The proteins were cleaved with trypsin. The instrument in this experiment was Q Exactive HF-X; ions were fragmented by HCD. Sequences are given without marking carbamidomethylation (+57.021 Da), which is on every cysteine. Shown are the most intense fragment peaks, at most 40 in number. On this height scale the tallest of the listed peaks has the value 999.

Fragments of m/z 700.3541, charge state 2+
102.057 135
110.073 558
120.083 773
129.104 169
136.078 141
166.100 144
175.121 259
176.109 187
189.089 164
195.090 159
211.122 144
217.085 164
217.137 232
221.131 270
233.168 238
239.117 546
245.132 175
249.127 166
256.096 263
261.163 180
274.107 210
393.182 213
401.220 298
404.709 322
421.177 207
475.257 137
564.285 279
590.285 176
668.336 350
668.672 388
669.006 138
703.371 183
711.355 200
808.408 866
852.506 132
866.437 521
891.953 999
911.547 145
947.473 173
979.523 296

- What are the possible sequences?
  DTGFIYIDGGDVK (confident)

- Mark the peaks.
  - 120.083: F immonium
- 129.104: y1-H2O
- 136.078: Y immonium
- 189.089: a2
- 217.085: b2
- 256.096: b3-H2O
- 274.107: b3
- 393.182: a4
- 421.177: b4
- 475.257: y5
- 590.285: y6
- 703.371: y7
- 866.437: y8
- 979.523: y9

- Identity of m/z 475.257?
  m/z 475.257 is assigned as y5, that is, the last 5 residues (GGDVK), charge 1+.